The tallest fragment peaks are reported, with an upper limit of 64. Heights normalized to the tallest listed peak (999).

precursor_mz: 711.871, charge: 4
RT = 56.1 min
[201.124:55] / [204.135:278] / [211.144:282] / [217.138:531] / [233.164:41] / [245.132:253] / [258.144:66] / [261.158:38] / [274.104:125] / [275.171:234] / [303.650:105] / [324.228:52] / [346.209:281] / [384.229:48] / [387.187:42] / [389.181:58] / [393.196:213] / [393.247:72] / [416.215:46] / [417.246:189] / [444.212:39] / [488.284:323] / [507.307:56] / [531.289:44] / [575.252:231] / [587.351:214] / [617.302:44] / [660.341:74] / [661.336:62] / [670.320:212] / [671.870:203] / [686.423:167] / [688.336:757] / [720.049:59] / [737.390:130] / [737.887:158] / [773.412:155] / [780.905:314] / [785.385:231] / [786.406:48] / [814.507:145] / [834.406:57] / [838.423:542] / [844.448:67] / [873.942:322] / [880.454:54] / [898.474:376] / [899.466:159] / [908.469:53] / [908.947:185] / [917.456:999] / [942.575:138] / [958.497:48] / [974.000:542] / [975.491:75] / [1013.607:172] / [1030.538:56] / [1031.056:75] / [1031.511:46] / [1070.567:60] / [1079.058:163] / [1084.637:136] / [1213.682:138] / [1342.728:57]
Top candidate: MLADSGLPIISADSMEEAAQKVVAAAAGK
Confidence in the match: 99%
PTMs: none | Cleavages seen: 23 of 28 | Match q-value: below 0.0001 | Residues the ladder does not order: M1-L2, A3-G6, G28-K29
Peak identities: 204.135 (y2) | 275.171 (y3) | 346.209 (y4) | 417.246 (y5) | 488.284 (y6) | 587.351 (y7) | 686.423 (y8) | 814.507 (y9) | 942.575 (y10) | 1013.607 (y11) | 507.307 (y11++) | 1084.637 (y12) | 1213.682 (y13) | 1342.728 (y14) | 671.870 (y14++) | 737.390 (y15++) | 780.905 (y16++) | 838.423 (y17++) | 873.942 (y18++) | 917.456 (y19++) | 974.000 (y20++) | 1030.538 (y21++) | 1079.058 (y22++) | 245.132 (b2) | 575.252 (b6) | 688.336 (b7) | 785.385 (b8) | 898.474 (b9) | 258.144 (y3-NH3) | 908.947 (y19-NH3++) | 1070.567 (y22-NH3++) | 670.320 (b7-H2O) | 880.454 (b9-H2O) | 217.138 (a2) | 660.341 (a7) | 201.124 (internal IS) | 211.144 (internal LP) | 274.104 (internal ADS) | 324.228 (internal LPI) | 387.187 (internal LADS) | 737.887 (y15++ isotope)

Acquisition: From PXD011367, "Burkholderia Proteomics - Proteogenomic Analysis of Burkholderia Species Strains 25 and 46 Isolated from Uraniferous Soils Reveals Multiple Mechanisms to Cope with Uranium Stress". Source organism: Burkholderia sp. H5.7(2011). Conditions of this sample: strain: SRS-46; genome: SAMN08567954; material: cells; treatment: untreated (no uranium); dose: 0 µM uranium; time: 1 day; medium: 4 M medium with 0.04% yeast extract. The proteins had been digested by trypsin. Mass spectrometer: Q Exactive.